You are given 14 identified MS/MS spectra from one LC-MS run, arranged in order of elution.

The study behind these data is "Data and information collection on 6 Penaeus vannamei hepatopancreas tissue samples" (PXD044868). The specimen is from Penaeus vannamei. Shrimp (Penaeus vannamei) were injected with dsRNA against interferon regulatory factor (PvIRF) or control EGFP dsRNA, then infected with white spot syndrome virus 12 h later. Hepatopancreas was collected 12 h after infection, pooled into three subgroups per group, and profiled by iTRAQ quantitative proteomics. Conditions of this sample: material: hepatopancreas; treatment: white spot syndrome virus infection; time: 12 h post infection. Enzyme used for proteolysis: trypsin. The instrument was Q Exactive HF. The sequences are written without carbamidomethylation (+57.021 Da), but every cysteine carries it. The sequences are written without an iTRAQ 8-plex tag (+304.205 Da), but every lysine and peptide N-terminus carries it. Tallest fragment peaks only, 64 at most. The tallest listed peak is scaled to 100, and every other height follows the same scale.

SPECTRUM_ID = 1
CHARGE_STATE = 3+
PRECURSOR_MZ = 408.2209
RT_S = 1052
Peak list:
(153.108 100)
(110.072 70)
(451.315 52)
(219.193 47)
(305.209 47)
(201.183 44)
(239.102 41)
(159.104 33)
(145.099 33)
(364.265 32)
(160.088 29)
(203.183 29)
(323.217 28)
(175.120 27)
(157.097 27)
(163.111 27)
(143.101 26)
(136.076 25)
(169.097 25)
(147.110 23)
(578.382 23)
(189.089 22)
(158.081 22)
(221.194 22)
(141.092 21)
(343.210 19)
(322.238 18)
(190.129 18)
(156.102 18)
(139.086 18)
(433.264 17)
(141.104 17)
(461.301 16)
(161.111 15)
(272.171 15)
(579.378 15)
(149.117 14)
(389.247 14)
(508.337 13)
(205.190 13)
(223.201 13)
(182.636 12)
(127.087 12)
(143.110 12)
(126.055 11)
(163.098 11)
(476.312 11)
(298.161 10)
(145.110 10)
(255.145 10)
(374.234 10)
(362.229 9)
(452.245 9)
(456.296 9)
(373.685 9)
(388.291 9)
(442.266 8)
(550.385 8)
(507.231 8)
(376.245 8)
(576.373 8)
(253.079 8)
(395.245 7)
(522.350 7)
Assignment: M(ox)SGGNLAPR - 90%
Mods: oxidation on M1
Molecular formula: C43[13C]7H87N16[15N]O16S
Monoisotopic mass: 1221.6443 Da
Bond coverage: 5 of 8
Annotated peaks: 175.120 (y1), 255.145 (y2-NH3), 272.171 (y2), 343.210 (y3), 452.245 (b1), 456.296 (y4)

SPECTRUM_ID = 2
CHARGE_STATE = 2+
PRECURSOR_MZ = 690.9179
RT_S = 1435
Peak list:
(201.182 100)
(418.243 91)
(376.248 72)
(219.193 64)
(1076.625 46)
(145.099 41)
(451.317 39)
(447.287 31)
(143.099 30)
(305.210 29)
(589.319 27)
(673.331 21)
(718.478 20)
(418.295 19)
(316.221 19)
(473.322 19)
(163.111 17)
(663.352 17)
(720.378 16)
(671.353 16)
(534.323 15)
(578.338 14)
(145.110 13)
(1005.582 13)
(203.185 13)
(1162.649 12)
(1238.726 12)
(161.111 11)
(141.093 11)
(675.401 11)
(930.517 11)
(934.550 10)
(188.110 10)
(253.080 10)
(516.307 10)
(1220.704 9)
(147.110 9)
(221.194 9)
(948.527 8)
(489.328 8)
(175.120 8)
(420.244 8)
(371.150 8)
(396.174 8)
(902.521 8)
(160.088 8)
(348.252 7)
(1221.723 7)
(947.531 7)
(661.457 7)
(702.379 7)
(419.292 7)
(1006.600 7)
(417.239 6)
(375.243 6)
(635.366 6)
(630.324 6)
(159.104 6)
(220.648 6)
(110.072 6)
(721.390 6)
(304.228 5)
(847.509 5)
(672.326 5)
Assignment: AASEGPLK - 99%
Mods: only the fixed ones
Molecular formula: C47[13C]14H105N15[15N]2O18
Monoisotopic mass: 1379.8234 Da
Bond coverage: 6 of 7
Annotated peaks: 305.210 (intact tag), 348.252 (a1), 376.248 (b1), 419.292 (a2), 447.287 (b2), 451.317 (y1), 516.307 (b3-H2O), 534.323 (b3), 635.366 (a4), 661.457 (y3), 663.352 (b4), 702.379 (b5-H2O), 718.478 (y4), 720.378 (b5), 847.509 (y5), 902.521 (a7), 930.517 (b7), 934.550 (y6), 1005.582 (y7)

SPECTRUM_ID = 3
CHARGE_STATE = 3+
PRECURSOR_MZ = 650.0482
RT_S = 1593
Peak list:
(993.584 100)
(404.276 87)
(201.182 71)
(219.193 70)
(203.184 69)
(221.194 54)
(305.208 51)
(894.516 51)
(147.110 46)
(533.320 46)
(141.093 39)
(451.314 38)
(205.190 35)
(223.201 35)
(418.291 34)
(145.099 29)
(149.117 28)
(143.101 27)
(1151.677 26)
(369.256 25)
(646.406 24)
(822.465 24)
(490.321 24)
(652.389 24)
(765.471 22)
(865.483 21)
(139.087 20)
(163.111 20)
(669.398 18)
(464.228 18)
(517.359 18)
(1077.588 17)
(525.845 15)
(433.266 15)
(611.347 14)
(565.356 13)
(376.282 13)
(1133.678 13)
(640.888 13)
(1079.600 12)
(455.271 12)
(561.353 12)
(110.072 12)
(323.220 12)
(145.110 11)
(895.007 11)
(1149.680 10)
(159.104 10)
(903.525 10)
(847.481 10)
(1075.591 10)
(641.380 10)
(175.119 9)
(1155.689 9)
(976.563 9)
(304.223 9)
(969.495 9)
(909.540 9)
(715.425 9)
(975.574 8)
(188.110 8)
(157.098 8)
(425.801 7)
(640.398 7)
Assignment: KLEAATDCK - 90%
Mods: only the fixed ones
Molecular formula: C63[13C]21H146N21[15N]3O25S
Monoisotopic mass: 1947.1227 Da
Bond coverage: 7 of 8
Annotated peaks: 369.256 (b1++), 425.801 (b2++), 451.314 (y1), 490.321 (b3++), 525.845 (b4++), 561.353 (b5++), 611.347 (y2), 669.398 (b7++), 969.495 (y6)

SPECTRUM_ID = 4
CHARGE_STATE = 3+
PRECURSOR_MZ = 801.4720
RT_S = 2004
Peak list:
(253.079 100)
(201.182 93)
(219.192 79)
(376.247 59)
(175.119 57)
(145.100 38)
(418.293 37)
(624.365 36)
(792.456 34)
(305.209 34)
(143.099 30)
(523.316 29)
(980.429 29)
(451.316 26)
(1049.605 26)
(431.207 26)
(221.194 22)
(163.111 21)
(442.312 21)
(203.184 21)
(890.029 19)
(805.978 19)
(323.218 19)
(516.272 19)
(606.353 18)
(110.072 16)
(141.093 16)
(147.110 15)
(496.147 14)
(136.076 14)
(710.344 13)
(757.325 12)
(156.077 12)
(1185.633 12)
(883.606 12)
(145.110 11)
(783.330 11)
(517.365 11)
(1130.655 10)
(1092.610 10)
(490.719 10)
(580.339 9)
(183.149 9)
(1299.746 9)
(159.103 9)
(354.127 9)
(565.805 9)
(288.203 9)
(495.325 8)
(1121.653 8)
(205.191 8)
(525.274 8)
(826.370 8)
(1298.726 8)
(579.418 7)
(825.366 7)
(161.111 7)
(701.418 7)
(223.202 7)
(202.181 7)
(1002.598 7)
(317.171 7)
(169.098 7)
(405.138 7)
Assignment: AFTPAPITTEADKK - 99%
Mods: only the fixed ones
Molecular formula: C88[13C]21H180N25[15N]3O31
Monoisotopic mass: 2401.3985 Da
Bond coverage: 7 of 13
Annotated peaks: 305.209 (intact tag), 376.247 (b1), 442.312 (y2++), 451.316 (y1), 495.325 (a2), 523.316 (b2), 606.353 (b3-H2O), 624.365 (b3), 792.456 (b5), 805.978 (y9++), 883.606 (y2), 890.029 (y11++), 1002.598 (b7)

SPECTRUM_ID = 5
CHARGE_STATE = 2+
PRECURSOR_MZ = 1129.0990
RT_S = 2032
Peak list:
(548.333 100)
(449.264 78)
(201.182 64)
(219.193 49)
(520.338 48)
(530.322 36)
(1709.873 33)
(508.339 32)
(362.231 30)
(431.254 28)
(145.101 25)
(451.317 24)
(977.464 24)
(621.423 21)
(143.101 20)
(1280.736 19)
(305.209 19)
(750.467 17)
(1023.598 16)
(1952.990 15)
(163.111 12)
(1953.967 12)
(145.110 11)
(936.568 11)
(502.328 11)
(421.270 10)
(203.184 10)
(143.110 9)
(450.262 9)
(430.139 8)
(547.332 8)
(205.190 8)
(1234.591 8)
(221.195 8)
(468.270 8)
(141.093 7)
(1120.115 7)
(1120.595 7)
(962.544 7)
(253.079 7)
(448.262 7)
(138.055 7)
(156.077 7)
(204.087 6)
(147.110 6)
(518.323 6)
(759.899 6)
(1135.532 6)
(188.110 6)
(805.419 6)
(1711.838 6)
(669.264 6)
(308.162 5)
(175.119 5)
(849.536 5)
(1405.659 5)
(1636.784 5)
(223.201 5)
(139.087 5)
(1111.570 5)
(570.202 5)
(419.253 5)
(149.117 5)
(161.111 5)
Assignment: GSVPCGDGTVSSVELGK - 99%
Mods: only the fixed ones
Molecular formula: C81[13C]14H161N25[15N]2O33S
Monoisotopic mass: 2256.1881 Da
Bond coverage: 13 of 16
Annotated peaks: 362.231 (b1), 421.270 (a2), 430.139 (internal PCGD), 431.254 (b2-H2O), 449.264 (b2), 451.317 (y1), 508.339 (y2), 520.338 (a3), 530.322 (b3-H2O), 548.333 (b3), 621.423 (y3), 750.467 (y4), 805.419 (b5), 849.536 (y5), 936.568 (y6), 977.464 (b7), 1023.598 (y7), 1120.595 (precursor-NH3++), 1135.532 (b9), 1234.591 (b10), 1280.736 (y10), 1636.784 (b14), 1709.873 (y14)

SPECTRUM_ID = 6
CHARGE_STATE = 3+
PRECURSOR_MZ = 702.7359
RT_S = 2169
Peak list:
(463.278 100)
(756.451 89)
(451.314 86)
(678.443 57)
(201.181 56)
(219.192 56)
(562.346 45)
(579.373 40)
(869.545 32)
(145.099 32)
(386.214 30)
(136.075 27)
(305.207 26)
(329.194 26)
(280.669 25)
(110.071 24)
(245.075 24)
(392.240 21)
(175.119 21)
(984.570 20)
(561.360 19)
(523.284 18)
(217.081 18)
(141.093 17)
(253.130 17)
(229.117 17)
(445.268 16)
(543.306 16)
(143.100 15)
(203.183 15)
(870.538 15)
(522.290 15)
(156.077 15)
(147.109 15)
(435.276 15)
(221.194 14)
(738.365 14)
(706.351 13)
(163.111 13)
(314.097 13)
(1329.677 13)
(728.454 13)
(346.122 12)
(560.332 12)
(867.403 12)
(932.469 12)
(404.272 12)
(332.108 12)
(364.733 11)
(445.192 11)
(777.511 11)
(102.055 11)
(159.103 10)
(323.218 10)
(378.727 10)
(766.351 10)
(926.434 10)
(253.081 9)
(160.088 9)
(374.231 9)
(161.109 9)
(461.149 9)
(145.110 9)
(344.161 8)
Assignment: SAPPVIDTDEVVQK - 99%
Mods: only the fixed ones
Molecular formula: C79[13C]14H156N22[15N]2O30
Monoisotopic mass: 2105.1830 Da
Bond coverage: 10 of 13
Annotated peaks: 102.055 (E immonium), 314.097 (internal DTD-H2O), 332.108 (internal DTD), 346.122 (internal TDE), 392.240 (b1), 445.192 (internal IDTD), 445.268 (b2-H2O), 451.314 (y1), 461.149 (internal DTDE), 463.278 (b2), 522.290 (internal PPVID), 560.332 (b3), 561.360 (y2-H2O), 562.346 (y2-NH3), 579.373 (y2), 678.443 (y3), 728.454 (a5), 756.451 (b5), 777.511 (y4), 869.545 (b6), 984.570 (b7), 1329.677 (b10)

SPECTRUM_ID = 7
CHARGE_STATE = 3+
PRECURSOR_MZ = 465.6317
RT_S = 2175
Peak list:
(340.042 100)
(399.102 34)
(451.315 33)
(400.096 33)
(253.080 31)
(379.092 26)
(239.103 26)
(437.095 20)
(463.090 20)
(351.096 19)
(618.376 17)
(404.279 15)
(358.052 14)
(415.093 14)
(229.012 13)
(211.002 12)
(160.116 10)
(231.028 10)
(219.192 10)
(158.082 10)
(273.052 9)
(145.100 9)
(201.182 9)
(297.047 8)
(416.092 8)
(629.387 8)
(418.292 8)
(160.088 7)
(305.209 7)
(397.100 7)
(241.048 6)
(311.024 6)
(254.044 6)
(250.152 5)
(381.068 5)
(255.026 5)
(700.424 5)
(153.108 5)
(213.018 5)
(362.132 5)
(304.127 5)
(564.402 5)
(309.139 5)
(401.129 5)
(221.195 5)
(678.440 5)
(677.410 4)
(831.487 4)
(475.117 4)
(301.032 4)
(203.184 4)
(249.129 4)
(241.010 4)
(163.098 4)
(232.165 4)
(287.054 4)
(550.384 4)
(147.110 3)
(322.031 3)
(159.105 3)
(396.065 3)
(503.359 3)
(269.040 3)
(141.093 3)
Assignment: VVDVNLK - 90%
Mods: only the fixed ones
Molecular formula: C49[13C]14H111N15[15N]2O17
Monoisotopic mass: 1393.8754 Da
Bond coverage: 6 of 6
Annotated peaks: 404.279 (b1), 451.315 (y1), 503.359 (b2), 564.402 (y2), 618.376 (b3), 678.440 (y3), 831.487 (b5)

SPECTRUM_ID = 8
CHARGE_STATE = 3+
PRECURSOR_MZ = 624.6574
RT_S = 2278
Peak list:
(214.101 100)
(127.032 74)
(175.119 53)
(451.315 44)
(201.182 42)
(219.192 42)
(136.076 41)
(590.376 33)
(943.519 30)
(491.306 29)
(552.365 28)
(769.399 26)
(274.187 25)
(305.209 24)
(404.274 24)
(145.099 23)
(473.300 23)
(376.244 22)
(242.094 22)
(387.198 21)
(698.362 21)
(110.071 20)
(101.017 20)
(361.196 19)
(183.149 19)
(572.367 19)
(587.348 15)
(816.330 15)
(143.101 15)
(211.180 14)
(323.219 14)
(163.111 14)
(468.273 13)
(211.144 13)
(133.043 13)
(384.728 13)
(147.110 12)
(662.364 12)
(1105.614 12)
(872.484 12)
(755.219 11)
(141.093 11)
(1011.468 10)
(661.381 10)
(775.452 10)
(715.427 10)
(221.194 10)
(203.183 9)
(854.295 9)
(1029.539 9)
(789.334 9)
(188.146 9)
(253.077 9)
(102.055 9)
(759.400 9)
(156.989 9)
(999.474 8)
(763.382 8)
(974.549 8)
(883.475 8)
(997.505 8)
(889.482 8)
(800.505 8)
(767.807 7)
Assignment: YTEALDCYTK - 99%
Mods: only the fixed ones
Molecular formula: C69[13C]14H130N18[15N]2O26S
Monoisotopic mass: 1870.9596 Da
Bond coverage: 7 of 9
Annotated peaks: 102.055 (E immonium), 133.043 (C(cam) immonium), 136.076 (Y immonium), 305.209 (intact tag), 451.315 (y1), 468.273 (b1), 552.365 (y2), 698.362 (b3), 715.427 (y3), 769.399 (b4), 997.505 (b6)

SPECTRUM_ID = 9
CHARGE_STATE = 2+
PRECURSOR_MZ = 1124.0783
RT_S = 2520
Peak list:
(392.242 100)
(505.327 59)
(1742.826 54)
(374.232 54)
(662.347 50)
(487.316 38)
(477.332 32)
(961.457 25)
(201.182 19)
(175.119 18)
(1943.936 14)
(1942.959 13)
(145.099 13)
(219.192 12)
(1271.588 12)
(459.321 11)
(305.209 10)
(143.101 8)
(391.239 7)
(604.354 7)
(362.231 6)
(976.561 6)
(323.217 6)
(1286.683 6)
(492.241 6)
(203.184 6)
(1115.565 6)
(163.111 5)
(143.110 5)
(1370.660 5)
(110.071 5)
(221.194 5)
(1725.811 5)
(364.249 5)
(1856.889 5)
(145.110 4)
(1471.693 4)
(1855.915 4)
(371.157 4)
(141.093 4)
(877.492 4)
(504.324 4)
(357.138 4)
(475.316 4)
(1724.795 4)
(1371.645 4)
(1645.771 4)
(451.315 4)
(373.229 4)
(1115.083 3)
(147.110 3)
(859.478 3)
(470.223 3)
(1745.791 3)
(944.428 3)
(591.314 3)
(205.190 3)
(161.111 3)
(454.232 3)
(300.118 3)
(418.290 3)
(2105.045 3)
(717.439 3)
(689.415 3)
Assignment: SIPSSTVFYPSDAVSTER - 99%
Mods: only the fixed ones
Molecular formula: C92[13C]7H155N24[15N]O34
Monoisotopic mass: 2246.1373 Da
Bond coverage: 12 of 17
Annotated peaks: 175.119 (y1), 300.118 (internal PSD), 364.249 (a1), 371.157 (internal PSDA), 392.242 (b1), 470.223 (internal PSDAV), 477.332 (a2), 487.316 (b2-H2O), 492.241 (y4), 505.327 (b2), 591.314 (y5), 662.347 (y6), 689.415 (b4), 859.478 (b6-H2O), 877.492 (b6), 944.428 (y9-NH3), 961.457 (y9), 976.561 (b7), 1115.565 (precursor-NH3++), 1271.588 (y11), 1286.683 (b9), 1370.660 (y12), 1471.693 (y13), 1645.771 (y15), 1725.811 (y16-NH3), 1742.826 (y16), 1855.915 (y17)

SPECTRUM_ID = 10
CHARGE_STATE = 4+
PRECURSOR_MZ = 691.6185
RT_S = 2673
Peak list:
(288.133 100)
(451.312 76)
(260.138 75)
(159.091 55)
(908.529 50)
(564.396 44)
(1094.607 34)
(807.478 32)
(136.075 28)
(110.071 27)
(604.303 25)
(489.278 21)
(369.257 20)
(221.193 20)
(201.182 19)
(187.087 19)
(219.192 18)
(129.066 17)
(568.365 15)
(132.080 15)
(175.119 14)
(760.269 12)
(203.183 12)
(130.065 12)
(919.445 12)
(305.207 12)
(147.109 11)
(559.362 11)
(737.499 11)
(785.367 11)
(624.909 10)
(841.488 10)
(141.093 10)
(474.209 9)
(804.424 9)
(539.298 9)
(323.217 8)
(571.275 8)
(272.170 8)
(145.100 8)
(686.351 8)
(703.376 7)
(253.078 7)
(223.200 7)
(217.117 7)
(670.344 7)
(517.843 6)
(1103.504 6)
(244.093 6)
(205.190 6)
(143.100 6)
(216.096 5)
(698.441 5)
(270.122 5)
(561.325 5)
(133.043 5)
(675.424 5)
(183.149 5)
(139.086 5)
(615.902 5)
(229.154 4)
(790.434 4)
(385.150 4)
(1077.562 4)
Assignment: KPSLTIFGNDYDTVDGTGVR - 90%
Mods: only the fixed ones
Molecular formula: C108[13C]14H195N31[15N]2O39
Monoisotopic mass: 2762.4700 Da
Bond coverage: 12 of 19
Annotated peaks: 136.075 (Y immonium), 175.119 (y1), 216.096 (internal GTG), 369.257 (b1++), 489.278 (y5), 517.843 (b4++), 559.362 (b5-H2O++), 568.365 (b5++), 604.303 (y6), 615.902 (b6-H2O++), 624.909 (b6++), 686.351 (y7-NH3), 698.441 (b7++), 703.376 (y7), 804.424 (y8), 841.488 (b10++), 919.445 (y9)

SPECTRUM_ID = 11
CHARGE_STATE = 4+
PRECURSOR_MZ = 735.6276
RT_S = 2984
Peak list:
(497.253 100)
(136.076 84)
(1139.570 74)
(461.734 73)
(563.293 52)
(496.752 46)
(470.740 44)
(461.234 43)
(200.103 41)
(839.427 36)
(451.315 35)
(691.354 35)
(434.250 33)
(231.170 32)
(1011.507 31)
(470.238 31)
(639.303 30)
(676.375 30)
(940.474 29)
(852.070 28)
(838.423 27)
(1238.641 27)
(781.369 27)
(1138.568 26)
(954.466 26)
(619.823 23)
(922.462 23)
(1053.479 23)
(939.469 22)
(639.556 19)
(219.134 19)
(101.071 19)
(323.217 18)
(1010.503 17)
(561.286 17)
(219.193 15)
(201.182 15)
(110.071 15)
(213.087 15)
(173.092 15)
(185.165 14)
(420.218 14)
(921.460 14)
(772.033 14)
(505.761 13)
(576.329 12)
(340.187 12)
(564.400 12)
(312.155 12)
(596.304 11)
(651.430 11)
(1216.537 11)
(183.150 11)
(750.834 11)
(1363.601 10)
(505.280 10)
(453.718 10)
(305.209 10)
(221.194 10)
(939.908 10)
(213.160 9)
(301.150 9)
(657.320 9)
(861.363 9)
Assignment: DGSCTVEYIPLEAGDYDVSIK - 90%
Mods: only the fixed ones
Molecular formula: C115[13C]14H203N29[15N]2O44S
Monoisotopic mass: 2938.4731 Da
Bond coverage: 5 of 20
Annotated peaks: 136.076 (Y immonium), 305.209 (intact tag), 451.315 (y1), 564.400 (y2), 651.430 (y3), 1053.479 (b7), 1216.537 (b8)

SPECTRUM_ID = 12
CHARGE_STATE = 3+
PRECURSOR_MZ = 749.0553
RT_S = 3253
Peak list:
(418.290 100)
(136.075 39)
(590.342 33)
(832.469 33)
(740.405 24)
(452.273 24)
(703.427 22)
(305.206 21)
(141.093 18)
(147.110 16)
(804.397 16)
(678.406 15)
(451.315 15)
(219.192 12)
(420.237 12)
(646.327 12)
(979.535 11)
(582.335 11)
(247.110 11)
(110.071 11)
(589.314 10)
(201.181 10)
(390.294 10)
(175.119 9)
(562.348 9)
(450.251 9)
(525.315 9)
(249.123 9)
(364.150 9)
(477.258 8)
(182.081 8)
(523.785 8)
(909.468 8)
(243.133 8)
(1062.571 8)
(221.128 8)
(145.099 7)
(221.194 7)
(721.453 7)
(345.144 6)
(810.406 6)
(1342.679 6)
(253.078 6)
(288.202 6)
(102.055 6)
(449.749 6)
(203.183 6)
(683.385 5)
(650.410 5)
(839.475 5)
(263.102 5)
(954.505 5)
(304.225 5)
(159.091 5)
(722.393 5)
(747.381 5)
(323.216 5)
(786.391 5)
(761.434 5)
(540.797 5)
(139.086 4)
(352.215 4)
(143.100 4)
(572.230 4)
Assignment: DGIIEFTFDVGTGPAM(ox)VR - 99%
Mods: oxidation on M16
Molecular formula: C93[13C]7H157N24[15N]O31S
Monoisotopic mass: 2244.1403 Da
Bond coverage: 12 of 17
Annotated peaks: 102.055 (E immonium), 175.119 (y1), 364.150 (internal TFD), 420.237 (b1), 477.258 (b2), 525.315 (y5-CH4SO), 562.348 (a3), 582.335 (y6-CH4SO), 589.314 (y5), 590.342 (b3), 646.327 (y6), 703.427 (b4), 740.405 (y8-CH4SO), 747.381 (y7), 786.391 (y8-H2O), 804.397 (y8), 832.469 (b5), 839.475 (y9-CH4SO), 979.535 (b6), 1062.571 (b7-H2O), 1342.679 (b9)

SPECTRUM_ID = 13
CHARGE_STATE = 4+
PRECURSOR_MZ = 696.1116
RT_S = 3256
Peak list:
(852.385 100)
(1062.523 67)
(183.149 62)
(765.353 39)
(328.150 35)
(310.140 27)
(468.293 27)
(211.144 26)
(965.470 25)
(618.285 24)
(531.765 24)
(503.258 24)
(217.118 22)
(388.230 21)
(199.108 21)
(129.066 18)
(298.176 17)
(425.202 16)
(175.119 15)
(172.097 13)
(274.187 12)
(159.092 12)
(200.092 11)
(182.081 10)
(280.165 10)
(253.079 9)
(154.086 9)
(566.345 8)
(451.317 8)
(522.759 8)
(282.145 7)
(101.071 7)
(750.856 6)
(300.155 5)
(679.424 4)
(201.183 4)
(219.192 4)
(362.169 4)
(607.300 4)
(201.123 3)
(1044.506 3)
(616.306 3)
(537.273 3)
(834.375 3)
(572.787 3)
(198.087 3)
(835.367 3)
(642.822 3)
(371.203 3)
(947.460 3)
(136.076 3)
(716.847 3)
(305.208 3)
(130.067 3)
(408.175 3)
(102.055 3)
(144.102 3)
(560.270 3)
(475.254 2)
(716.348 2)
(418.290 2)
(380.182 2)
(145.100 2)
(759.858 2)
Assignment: HQDQLM(ox)ASAESVLGEWLDK - 90%
Mods: oxidation on M6
Molecular formula: C107[13C]14H193N31[15N]2O39S
Monoisotopic mass: 2780.4265 Da
Bond coverage: 8 of 18
Annotated peaks: 101.071 (Q immonium), 102.055 (E immonium), 159.092 (W immonium), 451.317 (y1), 537.273 (b6++), 566.345 (y2), 572.787 (b7++), 607.300 (b8-H2O++), 616.306 (b8++), 642.822 (b9-H2O++), 679.424 (y3), 716.348 (b10++), 716.847 (b10++ isotope), 750.856 (b11-H2O++), 759.858 (b11++)

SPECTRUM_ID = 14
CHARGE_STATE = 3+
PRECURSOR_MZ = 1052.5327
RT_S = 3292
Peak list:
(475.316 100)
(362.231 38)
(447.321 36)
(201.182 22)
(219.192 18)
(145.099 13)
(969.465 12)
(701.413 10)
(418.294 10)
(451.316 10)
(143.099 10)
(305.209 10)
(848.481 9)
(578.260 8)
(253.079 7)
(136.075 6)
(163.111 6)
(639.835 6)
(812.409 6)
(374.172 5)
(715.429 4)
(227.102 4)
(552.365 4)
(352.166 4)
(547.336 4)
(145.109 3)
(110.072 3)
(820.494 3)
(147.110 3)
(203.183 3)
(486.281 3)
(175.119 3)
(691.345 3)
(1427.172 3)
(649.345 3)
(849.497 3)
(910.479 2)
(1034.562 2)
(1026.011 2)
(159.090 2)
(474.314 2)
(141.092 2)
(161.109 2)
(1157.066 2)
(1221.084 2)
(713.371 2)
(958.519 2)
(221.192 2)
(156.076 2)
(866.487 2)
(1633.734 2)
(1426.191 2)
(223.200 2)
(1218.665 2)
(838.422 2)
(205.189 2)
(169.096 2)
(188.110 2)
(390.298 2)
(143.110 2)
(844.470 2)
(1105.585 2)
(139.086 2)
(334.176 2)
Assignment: IEFTDRPDFYSFDIFNEYTK - 99%
Mods: only the fixed ones
Molecular formula: C134[13C]14H211N31[15N]2O43
Monoisotopic mass: 3154.5749 Da
Bond coverage: 13 of 19
Annotated peaks: 136.075 (Y immonium), 390.298 (a1), 418.294 (b1), 451.316 (y1), 547.336 (b2), 552.365 (y2), 639.835 (b8++), 713.371 (b9++), 715.429 (y3), 838.422 (b11++), 844.470 (y4), 910.479 (b5), 958.519 (y5), 969.465 (b13++), 1026.011 (b14++), 1105.585 (y6), 1218.665 (y7), 1221.084 (b17++)